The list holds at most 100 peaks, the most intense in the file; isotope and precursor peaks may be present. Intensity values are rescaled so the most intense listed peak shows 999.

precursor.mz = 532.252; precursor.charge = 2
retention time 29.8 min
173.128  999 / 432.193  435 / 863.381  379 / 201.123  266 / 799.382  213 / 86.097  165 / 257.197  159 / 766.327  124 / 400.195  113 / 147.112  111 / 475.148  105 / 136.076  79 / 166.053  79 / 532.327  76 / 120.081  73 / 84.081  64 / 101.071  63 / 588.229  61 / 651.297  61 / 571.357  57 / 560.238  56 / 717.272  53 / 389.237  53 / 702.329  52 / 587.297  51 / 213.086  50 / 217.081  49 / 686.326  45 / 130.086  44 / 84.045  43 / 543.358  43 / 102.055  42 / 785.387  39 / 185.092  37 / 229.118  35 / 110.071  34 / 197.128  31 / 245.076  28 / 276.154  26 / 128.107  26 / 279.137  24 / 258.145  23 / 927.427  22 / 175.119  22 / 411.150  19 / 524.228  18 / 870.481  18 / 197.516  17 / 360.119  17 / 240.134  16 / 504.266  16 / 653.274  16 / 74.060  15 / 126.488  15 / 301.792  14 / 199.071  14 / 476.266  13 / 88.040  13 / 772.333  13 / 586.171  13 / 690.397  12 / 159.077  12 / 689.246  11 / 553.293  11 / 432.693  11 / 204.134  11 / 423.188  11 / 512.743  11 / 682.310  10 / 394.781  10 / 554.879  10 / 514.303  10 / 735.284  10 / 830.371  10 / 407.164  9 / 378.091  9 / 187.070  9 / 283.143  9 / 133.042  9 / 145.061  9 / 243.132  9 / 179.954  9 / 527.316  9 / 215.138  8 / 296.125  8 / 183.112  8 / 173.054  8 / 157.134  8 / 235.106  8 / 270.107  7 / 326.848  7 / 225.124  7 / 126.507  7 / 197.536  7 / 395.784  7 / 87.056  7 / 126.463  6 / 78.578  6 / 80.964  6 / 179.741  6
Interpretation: TVPDM[Oxidation]DIEK (very strong)
Formula: C44H74N10O18S; Calculated monoisotopic mass: 1062.4903 Da; Intensity explained: 72%; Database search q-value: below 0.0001; Precursor neutral mass: 1062.489 Da
Marked peaks: 74.060: a1+, 84.045: imm. E-H2O, 84.081: imm. K-NH3, 86.097: imm. L/I, 88.040: imm. D, 102.055: imm. E, 130.086: y1-NH3+, 147.112: y1+, 173.128: a2+, 183.112: b2-H2O+, 185.092: int(PD-CO), 197.128: int(VP), 201.123: b2+, 213.086: int(PD), 215.138: int(IE-CO), 225.124: int(IE-H2O), 229.118: int(DI), 243.132: int(IE), 258.145: y2-H2O+, 276.154: y2+, 360.119: int(PDM[Oxidation]), 389.237: y3+, 400.195: y7-CH4SO++, 423.188: y7-H2O++, 432.193: y7++, 432.693: y7++ isotope, 475.148: int(PDM[Oxidation]D), 504.266: y4+, 560.238: b5+, 588.229: int(PDM[Oxidation]DI), 651.297: y5+, 702.329: y6-CH4SO+, 717.272: int(PDM[Oxidation]DIE), 766.327: y6+, 799.382: y7-CH4SO+, 863.381: y7+

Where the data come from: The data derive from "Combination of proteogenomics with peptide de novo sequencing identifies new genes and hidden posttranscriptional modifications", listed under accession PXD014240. The specimen is from Sordaria macrospora. Experimental condition: strain: R19027 (wild type); genotype: wild type; genome: PRJNA391581; material: mycelium; time: 7 days; medium: BMM liquid medium; method: trypsin digestion, pH 8. Cleaved with trypsin.